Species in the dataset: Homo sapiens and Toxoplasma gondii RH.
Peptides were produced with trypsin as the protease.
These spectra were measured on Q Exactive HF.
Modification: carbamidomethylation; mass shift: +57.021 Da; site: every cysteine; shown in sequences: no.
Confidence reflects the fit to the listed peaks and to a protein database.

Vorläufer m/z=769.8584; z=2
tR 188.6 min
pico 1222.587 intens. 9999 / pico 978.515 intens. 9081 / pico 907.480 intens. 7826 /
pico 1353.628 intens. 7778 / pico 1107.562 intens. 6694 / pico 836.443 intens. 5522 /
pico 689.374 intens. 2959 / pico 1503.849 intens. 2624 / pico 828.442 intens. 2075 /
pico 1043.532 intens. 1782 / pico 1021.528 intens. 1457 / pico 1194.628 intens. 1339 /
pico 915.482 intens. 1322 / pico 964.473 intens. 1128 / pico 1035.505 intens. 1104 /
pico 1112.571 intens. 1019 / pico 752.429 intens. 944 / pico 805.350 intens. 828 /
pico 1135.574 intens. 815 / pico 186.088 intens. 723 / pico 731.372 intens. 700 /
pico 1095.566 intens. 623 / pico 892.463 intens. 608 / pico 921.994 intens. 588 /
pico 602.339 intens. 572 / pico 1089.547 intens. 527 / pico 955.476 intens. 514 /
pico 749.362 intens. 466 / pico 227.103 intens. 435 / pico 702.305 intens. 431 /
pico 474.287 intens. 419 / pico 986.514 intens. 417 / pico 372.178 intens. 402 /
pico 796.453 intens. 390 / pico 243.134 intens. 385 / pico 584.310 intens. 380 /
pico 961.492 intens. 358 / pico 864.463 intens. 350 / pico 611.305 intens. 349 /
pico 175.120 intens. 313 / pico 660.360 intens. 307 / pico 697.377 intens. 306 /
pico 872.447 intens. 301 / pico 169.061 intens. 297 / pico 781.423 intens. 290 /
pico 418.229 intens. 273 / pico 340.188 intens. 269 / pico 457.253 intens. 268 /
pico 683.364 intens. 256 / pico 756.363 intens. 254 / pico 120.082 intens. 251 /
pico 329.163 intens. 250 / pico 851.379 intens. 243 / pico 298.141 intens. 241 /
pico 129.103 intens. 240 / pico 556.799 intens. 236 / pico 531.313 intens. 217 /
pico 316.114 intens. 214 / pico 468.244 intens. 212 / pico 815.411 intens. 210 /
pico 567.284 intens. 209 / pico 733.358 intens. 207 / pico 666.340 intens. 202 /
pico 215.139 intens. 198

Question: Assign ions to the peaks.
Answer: 175.12 y1 | 474.29 y3 | 602.34 y4 | 689.37 y5 | 836.44 y6 | 907.48 y7 | 978.52 y8 | 1107.56 y9 | 1222.59 y10 | 1353.63 y11 | 186.09 b2 | 457.25 y3-NH3 | 961.49 y8-NH3 | 1089.55 y9-H2O | 169.06 b2-NH3 | 316.11 internal-DEA | 120.08 immonium F

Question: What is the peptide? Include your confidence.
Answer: GQMDEAAFSQWLR
Est. probability: 99%
Runners-up: n/a
Likely co-fragmented peptide: LVAANVDLPELQGASPAEIAEAK (3+), giving 418.23 y4 | 531.31 y5 | 660.36 y6 | 796.45 b8 | 915.48 y9 | 986.51 y10 | 1043.53 y11